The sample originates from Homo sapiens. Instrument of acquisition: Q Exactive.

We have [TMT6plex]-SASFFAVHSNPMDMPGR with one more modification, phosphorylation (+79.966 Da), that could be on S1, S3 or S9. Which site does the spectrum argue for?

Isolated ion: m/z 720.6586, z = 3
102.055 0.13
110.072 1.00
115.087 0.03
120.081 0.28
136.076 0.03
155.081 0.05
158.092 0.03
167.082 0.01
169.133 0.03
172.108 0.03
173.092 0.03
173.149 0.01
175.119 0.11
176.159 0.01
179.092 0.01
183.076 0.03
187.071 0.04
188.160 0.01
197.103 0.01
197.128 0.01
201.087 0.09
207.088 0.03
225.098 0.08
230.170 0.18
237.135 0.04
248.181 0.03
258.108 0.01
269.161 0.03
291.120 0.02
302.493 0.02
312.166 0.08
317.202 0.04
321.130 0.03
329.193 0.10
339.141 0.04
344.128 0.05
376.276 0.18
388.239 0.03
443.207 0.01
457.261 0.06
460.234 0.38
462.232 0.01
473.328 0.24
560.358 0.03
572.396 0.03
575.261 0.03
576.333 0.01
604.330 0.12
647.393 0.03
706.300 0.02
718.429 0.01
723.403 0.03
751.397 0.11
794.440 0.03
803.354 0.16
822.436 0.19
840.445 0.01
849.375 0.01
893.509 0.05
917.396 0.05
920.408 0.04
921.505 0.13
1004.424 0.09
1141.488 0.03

b(1) at 317.202 and b(2) at 388.239 can be matched with the modification on S3, but not with it on S1. Placement on S3 fits b(6) at 920.408, y(9) at 1004.424 and y(10) at 1141.488; placement on S9 does not. The site is S3, that is, [TMT6plex]-SAS[Phospho]FFAVHSNPMDMPGR.

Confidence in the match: near certain
Ions assigned: 175.119 = y(1), 329.193 = y(3), 460.234 = y(4), 575.261 = y(5), 706.300 = y(6), 803.354 = y(7), 917.396 = y(8), 1004.424 = y(9), 1141.488 = y(10), 317.202 = b(1), 388.239 = b(2), 849.375 = b(5), 920.408 = b(6), 158.092 = y(1)-NH3, 312.166 = y(3)-NH3, 443.207 = y(4)-NH3, 457.261 = b(3)-H3PO4, 604.330 = b(4)-H3PO4, 751.397 = b(5)-H3PO4, 822.436 = b(6)-H3PO4, 921.505 = b(7)-H3PO4, 155.081 = PG internal, 197.103 = HS-CO internal, 207.088 = HS-H2O internal, 225.098 = HS internal, 237.135 = VH internal, 321.130 = HSN-H2O internal, 339.141 = HSN internal, 344.128 = PMD internal, 110.072 = imm. H, 120.081 = imm. F, 230.170 = cleaved tag